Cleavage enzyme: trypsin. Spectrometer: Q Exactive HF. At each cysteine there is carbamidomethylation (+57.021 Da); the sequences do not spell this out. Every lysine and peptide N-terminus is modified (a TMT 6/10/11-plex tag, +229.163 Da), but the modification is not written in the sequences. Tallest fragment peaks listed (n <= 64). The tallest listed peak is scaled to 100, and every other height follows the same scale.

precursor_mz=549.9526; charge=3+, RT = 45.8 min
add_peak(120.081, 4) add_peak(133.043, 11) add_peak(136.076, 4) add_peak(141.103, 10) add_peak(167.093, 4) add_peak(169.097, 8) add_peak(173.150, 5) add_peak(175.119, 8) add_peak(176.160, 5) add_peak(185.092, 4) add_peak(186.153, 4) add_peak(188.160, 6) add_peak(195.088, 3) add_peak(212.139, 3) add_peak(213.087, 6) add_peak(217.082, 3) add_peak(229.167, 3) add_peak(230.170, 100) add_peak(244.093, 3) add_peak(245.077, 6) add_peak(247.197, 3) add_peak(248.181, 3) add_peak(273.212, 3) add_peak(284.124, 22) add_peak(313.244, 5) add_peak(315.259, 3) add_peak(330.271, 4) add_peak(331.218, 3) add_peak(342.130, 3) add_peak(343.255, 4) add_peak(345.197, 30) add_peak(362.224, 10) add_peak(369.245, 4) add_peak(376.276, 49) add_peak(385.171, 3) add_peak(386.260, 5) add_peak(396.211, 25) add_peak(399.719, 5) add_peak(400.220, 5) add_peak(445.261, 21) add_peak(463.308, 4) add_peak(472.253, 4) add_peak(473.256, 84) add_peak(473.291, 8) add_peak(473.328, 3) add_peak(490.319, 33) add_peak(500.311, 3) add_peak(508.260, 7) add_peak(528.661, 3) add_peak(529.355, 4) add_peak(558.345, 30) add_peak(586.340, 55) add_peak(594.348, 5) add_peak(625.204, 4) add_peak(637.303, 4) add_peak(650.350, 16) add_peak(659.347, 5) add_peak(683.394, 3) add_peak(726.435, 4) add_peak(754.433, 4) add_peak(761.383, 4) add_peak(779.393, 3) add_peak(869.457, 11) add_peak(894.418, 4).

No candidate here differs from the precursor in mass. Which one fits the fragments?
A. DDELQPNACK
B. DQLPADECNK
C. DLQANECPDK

Candidate B, DQLPADECNK. b and y ions with a match: 2 for A, 11 for B and 3 for C.

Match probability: 0.99
Peak labels:
- 133.043: immonium C(cam)
- 141.103: internal PA-CO
- 169.097: internal PA
- 217.082: internal DE-CO
- 230.170: intact tag
- 245.077: internal DE
- 284.124: internal PAD
- 345.197: b1
- 376.276: y1
- 445.261: a2
- 473.256: b2
- 473.291: y2-NH3
- 490.319: y2
- 558.345: a3
- 586.340: b3
- 650.350: y3
- 683.394: b4
- 726.435: a5
- 754.433: b5
- 761.383: y4-H2O
- 779.393: y4
- 869.457: b6
- 894.418: y5